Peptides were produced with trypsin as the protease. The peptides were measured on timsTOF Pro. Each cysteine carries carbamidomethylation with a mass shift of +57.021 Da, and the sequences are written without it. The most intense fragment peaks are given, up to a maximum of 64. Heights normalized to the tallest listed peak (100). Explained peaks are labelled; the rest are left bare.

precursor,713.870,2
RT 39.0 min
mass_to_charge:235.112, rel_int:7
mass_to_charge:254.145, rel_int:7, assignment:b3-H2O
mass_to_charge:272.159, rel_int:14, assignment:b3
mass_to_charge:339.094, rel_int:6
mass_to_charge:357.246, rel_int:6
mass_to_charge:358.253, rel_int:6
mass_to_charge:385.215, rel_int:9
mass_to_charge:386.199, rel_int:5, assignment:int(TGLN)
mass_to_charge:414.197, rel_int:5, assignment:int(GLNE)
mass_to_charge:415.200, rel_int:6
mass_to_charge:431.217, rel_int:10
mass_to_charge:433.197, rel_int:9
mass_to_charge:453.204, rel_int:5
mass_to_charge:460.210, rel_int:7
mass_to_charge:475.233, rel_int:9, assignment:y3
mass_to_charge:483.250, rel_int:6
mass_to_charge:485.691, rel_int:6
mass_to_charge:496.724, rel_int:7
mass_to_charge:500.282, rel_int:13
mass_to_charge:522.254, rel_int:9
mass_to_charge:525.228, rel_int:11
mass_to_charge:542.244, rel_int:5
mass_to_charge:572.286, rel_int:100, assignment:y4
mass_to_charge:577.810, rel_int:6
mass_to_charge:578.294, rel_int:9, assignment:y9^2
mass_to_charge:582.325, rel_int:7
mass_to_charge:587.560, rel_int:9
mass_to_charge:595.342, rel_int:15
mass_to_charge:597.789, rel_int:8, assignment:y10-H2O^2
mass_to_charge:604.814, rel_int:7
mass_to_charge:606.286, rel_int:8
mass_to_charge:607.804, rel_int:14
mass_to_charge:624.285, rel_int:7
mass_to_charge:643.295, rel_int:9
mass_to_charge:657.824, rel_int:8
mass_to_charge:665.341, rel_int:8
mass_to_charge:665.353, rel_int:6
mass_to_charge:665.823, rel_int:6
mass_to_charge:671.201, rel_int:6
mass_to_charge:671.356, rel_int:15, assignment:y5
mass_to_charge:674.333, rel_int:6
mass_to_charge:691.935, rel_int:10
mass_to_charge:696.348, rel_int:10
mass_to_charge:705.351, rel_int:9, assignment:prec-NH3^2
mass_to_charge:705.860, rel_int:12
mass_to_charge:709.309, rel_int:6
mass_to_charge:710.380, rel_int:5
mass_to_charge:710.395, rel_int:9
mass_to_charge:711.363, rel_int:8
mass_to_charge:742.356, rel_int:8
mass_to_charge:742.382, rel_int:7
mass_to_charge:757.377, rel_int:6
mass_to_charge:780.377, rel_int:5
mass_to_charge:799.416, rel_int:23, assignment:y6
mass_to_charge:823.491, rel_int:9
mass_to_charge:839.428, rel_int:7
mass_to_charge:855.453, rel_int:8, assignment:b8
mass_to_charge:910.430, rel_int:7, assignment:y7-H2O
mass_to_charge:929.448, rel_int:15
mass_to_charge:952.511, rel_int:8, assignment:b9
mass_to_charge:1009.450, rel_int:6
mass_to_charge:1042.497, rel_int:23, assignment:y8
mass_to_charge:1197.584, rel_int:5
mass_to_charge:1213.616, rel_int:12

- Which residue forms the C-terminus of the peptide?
  Arginine, symbol R.

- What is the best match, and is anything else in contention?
  LTGLNEQVPHYR
Estimated confidence: firm

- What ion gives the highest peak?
  The peak at m/z 572.286 belongs to y4, i.e. the last 4 residues (PHYR), charge 1+.

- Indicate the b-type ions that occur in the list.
  b3, b8 and b9.

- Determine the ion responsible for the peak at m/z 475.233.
  For m/z 475.233, the assignment is y3: the last 3 residues (HYR), charge 1+.

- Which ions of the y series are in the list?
  y3, y4, y5, y6, y8 and y9.